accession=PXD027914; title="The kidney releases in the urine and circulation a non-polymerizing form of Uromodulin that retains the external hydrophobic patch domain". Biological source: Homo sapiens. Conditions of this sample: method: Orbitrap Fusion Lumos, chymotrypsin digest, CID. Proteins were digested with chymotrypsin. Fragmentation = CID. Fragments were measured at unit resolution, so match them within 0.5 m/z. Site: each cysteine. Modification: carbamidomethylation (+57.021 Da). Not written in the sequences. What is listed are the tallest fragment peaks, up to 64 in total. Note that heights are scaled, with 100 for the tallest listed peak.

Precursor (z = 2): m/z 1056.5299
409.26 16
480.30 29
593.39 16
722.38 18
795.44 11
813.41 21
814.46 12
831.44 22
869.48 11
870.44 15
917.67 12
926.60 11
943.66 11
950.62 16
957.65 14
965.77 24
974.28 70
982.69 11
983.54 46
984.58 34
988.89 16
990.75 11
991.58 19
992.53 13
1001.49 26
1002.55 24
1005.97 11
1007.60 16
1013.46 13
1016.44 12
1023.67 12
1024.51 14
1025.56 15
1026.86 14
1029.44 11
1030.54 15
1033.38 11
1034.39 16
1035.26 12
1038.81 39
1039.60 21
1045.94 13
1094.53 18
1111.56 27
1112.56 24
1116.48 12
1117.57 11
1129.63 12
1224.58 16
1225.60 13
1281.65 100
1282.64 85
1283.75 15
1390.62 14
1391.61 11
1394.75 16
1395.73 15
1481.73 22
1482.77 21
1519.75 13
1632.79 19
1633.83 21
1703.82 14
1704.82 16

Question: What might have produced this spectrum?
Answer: VLDSSESIGLQNFEIAKDF
Confidence: firm

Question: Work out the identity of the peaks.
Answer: 409.26 -> y3, 480.30 -> y4, 593.39 -> y5, 722.38 -> y6, 813.41 -> b8-H2O, 814.46 -> b8-H2O isotope, 831.44 -> b8, 869.48 -> y7, 870.44 -> b9-H2O, 950.62 -> y17²⁺, 974.28 -> b18²⁺, 983.54 -> y8, 984.58 -> y8 isotope, 1001.49 -> b10, 1094.53 -> y9-NH3, 1111.56 -> y9, 1129.63 -> b11, 1224.58 -> y10, 1281.65 -> y11, 1282.64 -> y11 isotope, 1390.62 -> b13, 1391.61 -> b13 isotope, 1394.75 -> y12, 1395.73 -> y12 isotope, 1481.73 -> y13, 1482.77 -> y13 isotope, 1519.75 -> b14, 1632.79 -> b15, 1633.83 -> b15 isotope, 1703.82 -> b16, 1704.82 -> b16 isotope

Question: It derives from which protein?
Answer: Collagen alpha-1(VI) chain (COL6A1, P12109), residues 619 to 637.

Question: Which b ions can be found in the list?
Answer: b8, b10, b11, b13, b14, b15, b16 and b18.

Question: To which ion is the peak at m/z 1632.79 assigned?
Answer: m/z: 1632.79 | Ion: b15 | Description: the first 15 residues (VLDSSESIGLQNFEI), charge 1+